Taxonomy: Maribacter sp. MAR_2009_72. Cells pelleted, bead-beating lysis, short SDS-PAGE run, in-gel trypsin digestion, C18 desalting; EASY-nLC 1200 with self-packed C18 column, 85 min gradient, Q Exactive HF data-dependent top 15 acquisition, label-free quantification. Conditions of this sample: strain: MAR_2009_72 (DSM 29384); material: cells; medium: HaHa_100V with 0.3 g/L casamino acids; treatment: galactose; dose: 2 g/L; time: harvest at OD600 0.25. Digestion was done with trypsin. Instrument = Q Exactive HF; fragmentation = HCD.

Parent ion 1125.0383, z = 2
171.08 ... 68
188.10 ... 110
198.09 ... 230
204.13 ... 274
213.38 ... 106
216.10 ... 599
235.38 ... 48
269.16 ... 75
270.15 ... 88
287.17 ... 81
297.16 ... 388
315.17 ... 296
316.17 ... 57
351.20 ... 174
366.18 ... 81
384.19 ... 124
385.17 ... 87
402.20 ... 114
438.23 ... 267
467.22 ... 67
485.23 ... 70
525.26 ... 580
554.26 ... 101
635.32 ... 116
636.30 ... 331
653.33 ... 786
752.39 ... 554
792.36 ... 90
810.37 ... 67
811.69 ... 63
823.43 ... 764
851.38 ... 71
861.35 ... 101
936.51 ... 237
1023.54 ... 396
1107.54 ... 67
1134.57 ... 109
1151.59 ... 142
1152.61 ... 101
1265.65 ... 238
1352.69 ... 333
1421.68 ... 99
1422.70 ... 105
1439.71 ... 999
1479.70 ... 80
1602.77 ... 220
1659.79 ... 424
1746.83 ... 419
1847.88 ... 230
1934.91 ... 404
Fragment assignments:
1439.71	y14
653.33	y6
823.43	y8
216.10	b2
525.26	y5
752.39	y7
1659.79	y16
1746.83	y17
1934.91	y19
1023.54	y10
297.16	b3-H2O
1352.69	y13
636.30	y6-NH3
315.17	b3
204.13	y2
438.23	y4
1265.65	y12
936.51	y9
1847.88	y18
198.09	b2-H2O
1602.77	y15
351.20	y3
1151.59	y11
384.19	b4-H2O
635.32	y6-H2O
402.20	b4
188.10	a2
1134.57	y11-NH3
1422.70	y14-NH3
1421.68	y14-H2O
792.36	b8-H2O
385.17	b4-NH3
287.17	a3
485.23	b5-H2O
810.37	b8
Sequences that fit:
#1 NTVSTSGYSSNQSLAVQSSFGK (prob. 99%)
Modified residues: none | Theoretical neutral mass: 2248.0608 Da | Precursor error: +0.6 ppm | Intensity explained: 90% | Bond coverage: 19 of 21 | Neutral mass: 2248.062 Da